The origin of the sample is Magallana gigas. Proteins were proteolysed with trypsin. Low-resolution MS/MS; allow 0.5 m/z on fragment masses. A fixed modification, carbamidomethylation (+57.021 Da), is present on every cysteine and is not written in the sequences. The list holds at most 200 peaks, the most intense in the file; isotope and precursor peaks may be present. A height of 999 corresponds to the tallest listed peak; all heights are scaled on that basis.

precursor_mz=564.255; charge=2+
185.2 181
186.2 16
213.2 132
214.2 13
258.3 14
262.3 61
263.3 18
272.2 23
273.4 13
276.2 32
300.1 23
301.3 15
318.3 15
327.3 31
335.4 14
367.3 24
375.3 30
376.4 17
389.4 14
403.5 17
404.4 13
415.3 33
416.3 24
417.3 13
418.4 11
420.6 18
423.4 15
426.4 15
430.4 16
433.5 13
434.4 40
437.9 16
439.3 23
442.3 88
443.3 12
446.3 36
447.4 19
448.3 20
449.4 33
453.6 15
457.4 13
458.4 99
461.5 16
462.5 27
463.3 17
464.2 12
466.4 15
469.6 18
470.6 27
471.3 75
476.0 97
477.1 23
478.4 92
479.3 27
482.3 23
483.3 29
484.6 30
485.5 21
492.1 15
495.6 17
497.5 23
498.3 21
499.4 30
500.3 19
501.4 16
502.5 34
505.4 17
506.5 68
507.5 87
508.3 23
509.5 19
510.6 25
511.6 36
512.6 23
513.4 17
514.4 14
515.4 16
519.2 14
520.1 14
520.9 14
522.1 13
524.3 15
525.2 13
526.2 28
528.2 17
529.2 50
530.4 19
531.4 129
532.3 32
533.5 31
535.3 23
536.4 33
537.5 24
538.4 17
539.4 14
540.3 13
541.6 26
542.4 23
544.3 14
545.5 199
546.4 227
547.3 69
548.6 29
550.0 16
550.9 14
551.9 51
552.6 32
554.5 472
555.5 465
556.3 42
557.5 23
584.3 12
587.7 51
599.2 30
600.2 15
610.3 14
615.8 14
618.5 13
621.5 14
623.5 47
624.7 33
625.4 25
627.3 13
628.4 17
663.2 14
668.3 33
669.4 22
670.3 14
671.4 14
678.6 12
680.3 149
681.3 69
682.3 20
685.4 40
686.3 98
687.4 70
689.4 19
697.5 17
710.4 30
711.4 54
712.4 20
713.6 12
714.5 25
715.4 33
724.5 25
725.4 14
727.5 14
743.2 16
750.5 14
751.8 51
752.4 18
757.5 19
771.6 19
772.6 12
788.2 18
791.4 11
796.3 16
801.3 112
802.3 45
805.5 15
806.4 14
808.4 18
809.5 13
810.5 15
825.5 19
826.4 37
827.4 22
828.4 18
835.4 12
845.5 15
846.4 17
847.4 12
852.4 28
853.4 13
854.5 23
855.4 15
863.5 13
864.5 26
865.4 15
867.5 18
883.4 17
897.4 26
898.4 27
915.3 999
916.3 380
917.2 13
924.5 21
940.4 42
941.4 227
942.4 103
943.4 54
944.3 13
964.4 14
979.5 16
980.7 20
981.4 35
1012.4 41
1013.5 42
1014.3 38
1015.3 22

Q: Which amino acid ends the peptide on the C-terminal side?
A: Lysine [K].

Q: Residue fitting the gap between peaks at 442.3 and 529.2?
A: Between the peaks lies a gap of 86.9, matching serine (S), for which the residue mass is 87.0.

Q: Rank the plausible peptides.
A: LVNDSCYEK (0.99)

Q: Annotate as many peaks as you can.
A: a2 185.2, b2 213.2, y2 276.2, y3 439.3, b4 442.3, b4 iso1 443.3, y7 2+ 458.4, b5 529.2, y4 599.2, y4 iso1 600.2, y5 686.3, y6 801.3, y6 iso1 802.3, b7 852.4, b7 iso1 853.4, y7-NH3 898.4, y7 915.3, y7 iso1 916.3, b8 981.4

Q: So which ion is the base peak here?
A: Peak m/z 915.3 -> y7: the last 7 residues (NDSCYEK), charge 1+.

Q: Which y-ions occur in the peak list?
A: y2, y3, y4, y5, y6 and y7.